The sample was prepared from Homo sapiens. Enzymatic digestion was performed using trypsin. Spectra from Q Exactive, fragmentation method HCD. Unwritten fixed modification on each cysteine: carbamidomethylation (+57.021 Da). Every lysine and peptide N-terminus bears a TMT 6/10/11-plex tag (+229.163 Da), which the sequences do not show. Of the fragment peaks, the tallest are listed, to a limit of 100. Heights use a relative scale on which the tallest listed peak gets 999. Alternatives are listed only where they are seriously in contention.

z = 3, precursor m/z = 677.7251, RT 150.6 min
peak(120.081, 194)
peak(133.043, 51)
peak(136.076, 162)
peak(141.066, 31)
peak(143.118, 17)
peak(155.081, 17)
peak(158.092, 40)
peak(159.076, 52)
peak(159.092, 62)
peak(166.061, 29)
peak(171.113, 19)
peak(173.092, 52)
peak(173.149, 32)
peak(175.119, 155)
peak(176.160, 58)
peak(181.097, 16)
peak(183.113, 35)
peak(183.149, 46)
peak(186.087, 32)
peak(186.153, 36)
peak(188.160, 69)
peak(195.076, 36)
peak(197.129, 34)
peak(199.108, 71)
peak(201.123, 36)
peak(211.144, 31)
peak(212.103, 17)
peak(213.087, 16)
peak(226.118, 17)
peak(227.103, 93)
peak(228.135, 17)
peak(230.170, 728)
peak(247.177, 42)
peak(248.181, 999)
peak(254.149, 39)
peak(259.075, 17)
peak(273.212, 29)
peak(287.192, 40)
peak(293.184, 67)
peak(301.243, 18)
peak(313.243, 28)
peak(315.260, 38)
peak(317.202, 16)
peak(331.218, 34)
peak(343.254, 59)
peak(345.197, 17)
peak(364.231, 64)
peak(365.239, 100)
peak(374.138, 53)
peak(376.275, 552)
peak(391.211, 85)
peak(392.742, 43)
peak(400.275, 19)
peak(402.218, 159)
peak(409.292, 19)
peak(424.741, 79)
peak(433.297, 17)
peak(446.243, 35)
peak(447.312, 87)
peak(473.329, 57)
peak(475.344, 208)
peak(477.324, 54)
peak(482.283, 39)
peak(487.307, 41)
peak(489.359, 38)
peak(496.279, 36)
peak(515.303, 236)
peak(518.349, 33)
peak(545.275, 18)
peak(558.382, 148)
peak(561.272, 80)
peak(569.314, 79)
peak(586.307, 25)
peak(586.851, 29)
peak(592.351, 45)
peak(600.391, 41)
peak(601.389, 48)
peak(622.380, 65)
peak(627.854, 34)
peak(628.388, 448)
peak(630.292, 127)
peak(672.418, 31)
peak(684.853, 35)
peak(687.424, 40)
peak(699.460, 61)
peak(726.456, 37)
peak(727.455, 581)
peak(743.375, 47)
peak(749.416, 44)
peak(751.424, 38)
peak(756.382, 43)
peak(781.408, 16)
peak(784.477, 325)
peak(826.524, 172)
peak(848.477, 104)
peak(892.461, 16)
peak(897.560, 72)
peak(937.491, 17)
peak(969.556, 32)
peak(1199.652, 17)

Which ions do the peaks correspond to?
376.275 is y1+; 475.344 is y2+; 622.380 is y3+; 751.424 is y4+; 848.477 is y5+; 424.741 is y5++; 287.192 is b1+; 402.218 is b2+; 515.303 is b3+; 628.388 is b4+; 727.455 is b5+; 826.524 is b6+; 897.560 is b7+; 558.382 is y3-CH4SO+; 687.424 is y4-CH4SO+; 784.477 is y5-CH4SO+; 392.742 is y5-CH4SO++; 969.556 is y7-CH4SO+; 487.307 is a3+; 600.391 is a4+; 699.460 is a5+; 374.138 is internal PEM[Oxidation]; 230.170 is cleaved tag

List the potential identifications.
1) GDILVVATGQPEM[Oxidation]VK | confident

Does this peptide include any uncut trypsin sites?
It has none.

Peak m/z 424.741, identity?
Peak m/z 424.741 -> y5++: the last 5 residues (PEMVK), charge 2+.